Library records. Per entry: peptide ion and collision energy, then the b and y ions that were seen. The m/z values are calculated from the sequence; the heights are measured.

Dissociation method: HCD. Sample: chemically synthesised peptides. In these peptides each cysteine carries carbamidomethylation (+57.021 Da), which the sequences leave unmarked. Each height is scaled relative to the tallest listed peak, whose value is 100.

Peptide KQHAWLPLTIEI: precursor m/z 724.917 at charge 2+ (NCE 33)
132.10:11% y1
257.16:4% b2
261.14:15% y2
374.23:6% y3
382.71:8% b6 2+
394.22:9% b3
431.24:29% b7 2+
465.26:15% b4
475.28:2% y4
487.78:24% b8 2+
538.31:59% b9 2+
594.85:12% b10 2+
651.34:25% b5
659.37:6% b11 2+
685.41:13% y6
764.42:100% b6
798.50:2% y7
861.47:4% b7
974.56:21% b8
1075.60:30% b9
1188.69:13% b10
1317.73:3% b11

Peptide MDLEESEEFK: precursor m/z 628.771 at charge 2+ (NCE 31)
147.11:14% y1
247.07:100% b2
294.18:32% y2
360.16:20% b3
423.22:17% y3
489.20:3% b4
505.74:3% y8 2+
552.27:8% y4
618.24:3% b5
639.30:46% y5
768.34:75% y6
897.38:81% y7
1010.47:66% y8
1125.49:70% y9

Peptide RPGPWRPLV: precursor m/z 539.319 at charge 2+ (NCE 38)
118.09:12% y1
231.17:9% y2
254.16:38% b2
311.18:9% b3
328.22:38% y3
375.71:43% b6 2+
384.23:11% y6 2+
424.24:6% b7 2+
461.27:17% y8 2+
480.78:14% b8 2+
484.32:9% y4
594.31:33% b5
670.40:7% y5
750.42:6% b6
767.46:18% y6
824.48:47% y7
921.53:100% y8

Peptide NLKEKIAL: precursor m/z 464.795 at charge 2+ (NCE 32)
132.10:100% y1
203.14:45% y2
228.13:17% b2
316.22:3% y3
351.23:17% y6 2+
356.23:9% b3
363.73:5% b6 2+
399.25:9% b7 2+
407.77:17% y7 2+
444.32:12% y4
485.27:18% b4
573.36:22% y5
613.37:12% b5
701.46:68% y6
726.45:15% b6
797.49:4% b7
814.54:3% y7

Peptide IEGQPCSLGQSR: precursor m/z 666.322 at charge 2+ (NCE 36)
175.12:3% y1
243.13:32% b2
262.15:3% y2
300.16:7% b3
390.21:1% y3
404.19:1% y7 2+
428.21:2% b4
447.23:11% y4
452.72:13% y8 2+
560.32:6% y5
647.35:15% y6
807.38:12% y7
904.43:100% y8
1032.49:1% y9
1089.51:17% y10
1218.55:3% y11

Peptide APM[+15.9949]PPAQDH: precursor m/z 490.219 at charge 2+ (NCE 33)
156.08:13% y1
169.10:6% b2
271.10:5% y2
284.13:3% y5 2+
316.13:6% b3
332.66:10% y6 2+
399.16:2% y3
406.17:5% y7 2+
413.19:2% b4
454.70:23% y8 2+
470.20:5% y4
510.24:4% b5
567.25:23% y5
664.30:100% y6
811.34:7% y7

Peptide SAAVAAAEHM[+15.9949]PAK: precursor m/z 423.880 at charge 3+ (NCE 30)
147.11:100% y1
159.08:63% b2
218.15:4% y2
230.11:33% b3
300.15:2% y5 2+
315.20:13% y3
329.18:7% b4
364.67:3% y6 2+
400.19:12% y7 2+
435.71:21% y8 2+
462.24:21% y4
471.23:57% y9 2+
520.76:77% y10 2+
556.28:16% y11 2+
599.30:15% y5
728.34:8% y6
799.38:13% y7
870.41:10% y8
941.45:18% y9

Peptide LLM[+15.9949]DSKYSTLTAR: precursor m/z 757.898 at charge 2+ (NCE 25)
175.12:13% y1
227.18:15% b2
347.20:5% y3
460.29:3% y4
489.24:16% b4
513.78:3% y9 2+
561.34:9% y5
571.30:5% y10 2+
576.27:10% b5
644.81:100% y11 2+
648.37:27% y6
701.36:38% y12 2+
811.43:67% y7
867.43:10% b7
939.53:18% y8
1026.56:28% y9
1141.58:31% y10
1288.62:12% y11

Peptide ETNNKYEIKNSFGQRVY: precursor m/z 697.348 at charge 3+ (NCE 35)
182.08:14% y1
231.10:6% b2
281.15:2% y2
345.14:2% b3
385.20:1% y6 2+
437.25:9% y3
459.18:3% b4
485.74:2% y8 2+
549.79:20% y9 2+
565.31:9% y4
587.28:7% b5
606.33:8% y10 2+
617.81:2% b10 2+
622.33:75% y5
670.85:4% y11 2+
750.34:9% b6
752.38:11% y12 2+
769.40:52% y6
816.43:7% y13 2+
856.43:82% y7
873.45:5% y14 2+
879.38:16% b7
930.47:6% y15 2+
970.47:100% y8
992.47:6% b8
1098.57:23% y9
1211.65:7% y10
1340.70:5% y11
1503.76:6% y12

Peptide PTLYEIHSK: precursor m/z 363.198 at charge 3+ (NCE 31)
147.11:10% y1
186.11:16% y3 2+
199.11:29% b2
234.14:33% y2
242.65:13% y4 2+
312.19:21% b3
371.20:71% y3
388.70:14% y6 2+
445.24:4% y7 2+
475.26:13% b4
484.29:36% y4
495.77:3% y8 2+
604.30:9% b5
613.33:46% y5
717.38:2% b6
776.39:100% y6
889.48:6% y7

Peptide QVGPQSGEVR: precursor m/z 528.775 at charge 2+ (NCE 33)
175.12:10% y1
228.13:16% b2
274.19:24% y2
285.16:5% b3
338.17:1% y6 2+
382.21:9% b4
386.70:30% y7 2+
403.23:2% y3
415.21:18% y8 2+
460.25:21% y4
464.75:3% y9 2+
510.27:1% b5
547.28:49% y5
675.34:14% y6
772.39:23% y7
783.36:1% b8
829.42:100% y8
882.43:1% b9
928.48:4% y9

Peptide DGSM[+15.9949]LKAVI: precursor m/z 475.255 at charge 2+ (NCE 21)
132.10:69% y1
173.06:2% b2
231.17:12% y2
260.09:3% b3
302.21:1% y3
324.65:1% b6 2+
345.71:1% y6 2+
360.17:11% b7 2+
389.23:10% y7 2+
407.12:4% b4
409.71:26% b8 2+
417.74:2% y8 2+
430.30:7% y4
520.21:6% b5
543.39:6% y5
648.30:5% b6
690.42:6% y6
719.34:56% b7
777.45:2% y7
818.41:100% b8